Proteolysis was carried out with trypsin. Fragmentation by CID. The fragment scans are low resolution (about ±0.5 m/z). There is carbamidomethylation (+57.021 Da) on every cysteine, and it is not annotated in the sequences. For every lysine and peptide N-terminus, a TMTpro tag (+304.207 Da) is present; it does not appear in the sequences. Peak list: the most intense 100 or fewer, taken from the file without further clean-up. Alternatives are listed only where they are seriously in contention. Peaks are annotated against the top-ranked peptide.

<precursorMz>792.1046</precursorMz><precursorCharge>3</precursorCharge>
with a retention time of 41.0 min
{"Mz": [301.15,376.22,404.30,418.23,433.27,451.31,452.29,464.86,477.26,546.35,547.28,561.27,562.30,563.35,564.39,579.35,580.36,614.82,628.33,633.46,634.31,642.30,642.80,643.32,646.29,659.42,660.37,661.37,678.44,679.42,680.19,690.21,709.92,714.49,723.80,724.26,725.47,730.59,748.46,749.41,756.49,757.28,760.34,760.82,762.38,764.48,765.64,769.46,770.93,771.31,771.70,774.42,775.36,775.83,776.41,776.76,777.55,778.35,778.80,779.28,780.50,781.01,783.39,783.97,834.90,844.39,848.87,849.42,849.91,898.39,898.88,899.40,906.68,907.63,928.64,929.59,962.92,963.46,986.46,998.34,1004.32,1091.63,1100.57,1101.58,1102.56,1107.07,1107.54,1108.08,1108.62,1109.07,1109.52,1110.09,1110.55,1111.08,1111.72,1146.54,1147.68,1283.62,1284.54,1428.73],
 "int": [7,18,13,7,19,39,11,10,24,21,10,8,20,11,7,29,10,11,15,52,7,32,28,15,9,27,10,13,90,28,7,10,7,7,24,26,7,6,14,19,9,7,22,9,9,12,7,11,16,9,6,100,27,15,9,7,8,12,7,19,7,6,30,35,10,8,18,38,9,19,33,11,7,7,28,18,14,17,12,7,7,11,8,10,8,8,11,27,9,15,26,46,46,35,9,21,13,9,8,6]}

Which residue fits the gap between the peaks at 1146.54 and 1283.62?
The gap equals 137.08 and corresponds to histidine (H), which has a residue mass of 137.06.

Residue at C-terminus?
Lysine (K).

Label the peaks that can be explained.
- 451.31: y1 +K
- 579.35: y2 +Q
- 678.44: y3 +V
- 928.64: y5 +HI
- 464.86: y5²⁺
- 1091.63: y6 +Y
- 546.35: y6²⁺
- 614.82: y7²⁺ +H
- 404.30: b1 +V
- 1146.54: b7
- 1283.62: b8 +H
- 642.30: b8²⁺
- 723.80: b9²⁺ +Y
- 849.42: b11²⁺ +HI
- 898.88: b12²⁺ +V
- 433.27: y1-H2O
- 562.30: y2-NH3
- 661.37: y3-NH3
- 633.46: b8-H2O²⁺
- 1428.73: b9-H2O
- 783.39: b10-H2O²⁺
- 376.22: a1
- 452.29: y1+i
- 580.36: y2+i
- 1147.68: b7+i
- 1284.54: b8+i

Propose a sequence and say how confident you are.
VLEENQEHYHIVQK
Probability: 0.99
Also possible: none in contention

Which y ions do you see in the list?
y1, y2, y3, y5, y6 and y7.

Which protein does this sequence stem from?
Nuclear pore complex protein Nup107 (NUP107, P57740), residues 504 to 517.